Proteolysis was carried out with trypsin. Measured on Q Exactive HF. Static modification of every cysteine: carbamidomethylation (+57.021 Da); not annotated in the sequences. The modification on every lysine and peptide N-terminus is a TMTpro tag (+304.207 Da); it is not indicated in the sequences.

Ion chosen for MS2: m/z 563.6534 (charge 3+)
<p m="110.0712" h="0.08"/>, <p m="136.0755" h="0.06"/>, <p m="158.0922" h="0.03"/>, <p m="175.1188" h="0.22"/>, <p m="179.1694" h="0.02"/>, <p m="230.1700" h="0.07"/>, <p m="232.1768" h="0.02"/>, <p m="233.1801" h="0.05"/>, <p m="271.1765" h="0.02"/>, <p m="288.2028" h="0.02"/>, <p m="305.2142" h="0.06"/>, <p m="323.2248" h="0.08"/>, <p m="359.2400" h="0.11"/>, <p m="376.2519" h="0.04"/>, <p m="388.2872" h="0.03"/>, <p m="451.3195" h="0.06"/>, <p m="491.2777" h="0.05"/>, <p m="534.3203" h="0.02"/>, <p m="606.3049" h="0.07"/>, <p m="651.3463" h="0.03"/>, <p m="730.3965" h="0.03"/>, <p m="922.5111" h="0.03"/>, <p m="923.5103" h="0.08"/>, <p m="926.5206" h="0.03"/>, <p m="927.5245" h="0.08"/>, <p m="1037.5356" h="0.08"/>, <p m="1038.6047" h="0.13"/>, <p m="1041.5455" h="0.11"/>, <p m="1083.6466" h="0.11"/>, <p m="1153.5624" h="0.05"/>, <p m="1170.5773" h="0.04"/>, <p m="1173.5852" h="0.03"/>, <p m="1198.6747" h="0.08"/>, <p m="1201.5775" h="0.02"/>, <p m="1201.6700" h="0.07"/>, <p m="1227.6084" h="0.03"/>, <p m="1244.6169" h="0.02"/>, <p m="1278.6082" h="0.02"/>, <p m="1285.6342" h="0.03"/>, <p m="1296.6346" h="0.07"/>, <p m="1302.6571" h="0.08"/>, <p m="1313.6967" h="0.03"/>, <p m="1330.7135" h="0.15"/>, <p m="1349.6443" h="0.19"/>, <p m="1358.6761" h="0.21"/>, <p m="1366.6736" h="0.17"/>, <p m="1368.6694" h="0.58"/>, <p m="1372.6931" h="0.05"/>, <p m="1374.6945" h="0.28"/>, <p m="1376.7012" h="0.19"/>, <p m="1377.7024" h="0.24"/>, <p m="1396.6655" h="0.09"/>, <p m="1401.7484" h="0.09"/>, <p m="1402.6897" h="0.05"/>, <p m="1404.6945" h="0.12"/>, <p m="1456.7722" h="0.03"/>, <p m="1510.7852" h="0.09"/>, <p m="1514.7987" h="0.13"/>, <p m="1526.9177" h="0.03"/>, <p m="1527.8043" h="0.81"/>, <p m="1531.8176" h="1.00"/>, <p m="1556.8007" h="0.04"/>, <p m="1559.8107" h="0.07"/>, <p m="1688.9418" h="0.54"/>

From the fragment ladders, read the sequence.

The precursor has m/z 563.6534 and charge 3+, which gives a neutral mass of 1687.938 Da.

y series, read from the C-terminus, starting from water plus a proton (19.018):
y1 175.1188: +156.1010 = R
y2 288.2028: +113.0840 = L/I
y3 359.2400: +71.0372 = A
y5 651.3463: +292.1063 = possibly E + Y (order not shown)
y6 1083.6466: +432.3003 = K(+304.21)
y7 1198.6747: +115.0281 = D
y8 1313.6967: +115.0220 = D
From the last y ion to the intact peptide (MH+): 375.25 = A with the terminal +304.21

b series, reading in from the N-terminus, initial value a proton (1.007):
b1 376.2519: +375.2446 = A with the terminal +304.21
b2 491.2777: +115.0258 = D
b3 606.3049: +115.0272 = D
b4 1038.6047: +432.2998 = K(+304.21)
b5 1201.6700: +163.0653 = Y
b6 1330.7135: +129.0435 = E
b7 1401.7484: +71.0349 = A
What remains between the final b ion and the whole peptide (MH+, less water)? 269.19 = possibly L/I + R (order not shown)

This spectrum was matched to ADDKYEALR, which has a computed mass of 1687.939 Da. The steps do not tell L from I, so the letters chosen there are not shown by the ladders.

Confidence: 0.99
Fragment assignments: immonium Y = 136.0755, y1-NH3 = 158.0922, y1 = 175.1188, y2-NH3 = 271.1765, y2 = 288.2028, intact tag = 305.2142, y3 = 359.2400, b1 = 376.2519, b2 = 491.2777, b3 = 606.3049, y5 = 651.3463, b4 = 1038.6047, y6 = 1083.6466, y7 = 1198.6747, b5 = 1201.6700, y8 = 1313.6967, b6 = 1330.7135, b7 = 1401.7484, precursor = 1688.9418